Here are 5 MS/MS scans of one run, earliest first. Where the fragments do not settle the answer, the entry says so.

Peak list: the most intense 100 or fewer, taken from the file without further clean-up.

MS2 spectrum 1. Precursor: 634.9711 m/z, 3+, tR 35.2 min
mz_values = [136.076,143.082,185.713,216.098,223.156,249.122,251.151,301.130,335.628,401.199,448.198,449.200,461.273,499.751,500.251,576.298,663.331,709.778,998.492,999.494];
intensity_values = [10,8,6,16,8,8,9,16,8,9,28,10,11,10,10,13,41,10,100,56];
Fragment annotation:
461.273 y4
576.298 y5 +D
663.331 y6 +S
998.492 y9 +PTH
499.751 y9++
216.098 b2 +NT
223.156 internal-HI-CO
251.151 internal-HI
301.130 internal-YH
448.198 internal-FYH
136.076 imm. Y
449.200 internal-FYH isotope
500.251 y9++ isotope
999.494 y9 isotope
Likeliest peptide: NTEFYHIPTHSDASK(fo)K
Assignment confidence: outside chance, 35%
Also possible: none
Measured neutral mass: 1901.891 Da

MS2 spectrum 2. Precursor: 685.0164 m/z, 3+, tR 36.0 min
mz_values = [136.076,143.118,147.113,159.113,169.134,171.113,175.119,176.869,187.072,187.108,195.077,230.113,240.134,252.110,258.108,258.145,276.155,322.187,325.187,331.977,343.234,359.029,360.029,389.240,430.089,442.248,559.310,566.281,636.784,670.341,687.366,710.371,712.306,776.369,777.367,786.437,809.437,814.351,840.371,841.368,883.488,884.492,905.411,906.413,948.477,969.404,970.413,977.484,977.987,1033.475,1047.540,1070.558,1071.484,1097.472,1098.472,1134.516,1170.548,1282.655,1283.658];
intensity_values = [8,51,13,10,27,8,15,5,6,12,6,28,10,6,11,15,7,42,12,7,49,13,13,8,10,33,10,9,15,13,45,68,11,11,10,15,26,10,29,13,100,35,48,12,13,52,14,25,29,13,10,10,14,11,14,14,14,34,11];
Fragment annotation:
147.113 y1 +K
343.234 y3 +PV
559.310 y5 +SE
687.366 y6 +Q
786.437 y7 +V
883.488 y8 +P
442.248 y8++
1282.655 y12
977.484 y18++
187.108 b2 +VS
258.145 b3 +A
1170.548 b11
670.341 y6-NH3
240.134 b3-H2O
159.113 a2
325.187 internal-PVQ
136.076 imm. Y
884.492 y8 isotope
977.987 y18++ isotope
1283.658 y12 isotope
Likeliest peptide: VSAVNHYGK(fo)GEPVQSEPVK
Assignment confidence: probable, 85%
Also possible: none
Monoisotopic mass: 2052.0276 Da | Measured neutral mass: 2052.027 Da

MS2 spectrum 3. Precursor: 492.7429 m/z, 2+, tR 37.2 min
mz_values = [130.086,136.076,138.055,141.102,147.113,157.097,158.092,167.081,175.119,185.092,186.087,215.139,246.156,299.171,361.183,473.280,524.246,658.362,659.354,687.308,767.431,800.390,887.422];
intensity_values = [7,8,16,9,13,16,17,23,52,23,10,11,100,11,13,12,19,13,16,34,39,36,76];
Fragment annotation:
175.119 y1 +R
246.156 y2 +A
361.183 y3 +D
524.246 y4 +Y
687.308 y5 +Y
800.390 y6 +L
887.422 y7 +S
185.092 b2 +PS
158.092 y1-NH3
167.081 b2-H2O
157.097 a2
136.076 imm. Y
Likeliest peptide: PSLYYDAR
Assignment confidence: secure, 99%
Also possible: none
Monoisotopic mass: 983.4712 Da | Measured neutral mass: 983.471 Da

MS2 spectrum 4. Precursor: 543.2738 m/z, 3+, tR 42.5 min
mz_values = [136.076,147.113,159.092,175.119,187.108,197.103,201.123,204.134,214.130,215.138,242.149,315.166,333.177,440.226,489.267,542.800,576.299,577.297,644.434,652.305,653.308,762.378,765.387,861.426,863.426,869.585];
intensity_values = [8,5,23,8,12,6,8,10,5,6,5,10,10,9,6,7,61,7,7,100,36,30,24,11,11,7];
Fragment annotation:
147.113 y1 +K
204.134 y2 +G
333.177 y3 +E
489.267 y4 +K(fo)
576.299 y5 +S
762.378 y6 +W
863.426 y7 +T
214.130 b2 +GR
440.226 b4 +PE
652.305 b6 +PD
765.387 b7 +I
187.108 y2-NH3
315.166 y3-H2O
197.103 b2-NH3
215.138 internal-IT
159.092 imm. W
577.297 y5 isotope
653.308 b6 isotope
Likeliest peptide: GRPEPDITWSK(fo)EGK
Assignment confidence: probable, 90%
Also possible: none
Monoisotopic mass: 1626.8002 Da | Measured neutral mass: 1626.800 Da

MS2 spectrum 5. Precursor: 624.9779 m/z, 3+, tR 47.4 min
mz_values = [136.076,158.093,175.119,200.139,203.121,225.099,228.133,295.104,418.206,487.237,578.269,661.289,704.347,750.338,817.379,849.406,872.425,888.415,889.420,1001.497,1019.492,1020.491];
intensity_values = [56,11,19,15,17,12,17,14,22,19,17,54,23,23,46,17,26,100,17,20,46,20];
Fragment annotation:
175.119 y1 +R
418.206 y4 +GGE
661.289 y6 +NE
817.379 y7 +K(fo)
888.415 y8 +A
1001.497 y9 +L
225.099 b2 +SH
872.425 b8
158.093 y1-NH3
200.139 internal-AK(fo)-CO
228.133 internal-AK(fo)
136.076 imm. Y
889.420 y8 isotope
Likeliest peptide: SHQGVYSLLAK(fo)NEGGER
Assignment confidence: uncertain, 40%
Also possible: none
Measured neutral mass: 1871.912 Da

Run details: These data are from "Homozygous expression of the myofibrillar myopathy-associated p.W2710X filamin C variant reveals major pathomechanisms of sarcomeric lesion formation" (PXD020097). Sample organism: Mus musculus. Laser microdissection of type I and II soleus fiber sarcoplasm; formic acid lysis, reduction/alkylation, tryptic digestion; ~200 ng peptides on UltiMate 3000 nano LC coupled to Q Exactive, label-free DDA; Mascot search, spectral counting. Experimental condition: material: soleus muscle fiber sarcoplasm, laser-microdissected; extract: tryptic digest. Digest: trypsin. The data come from Q Exactive.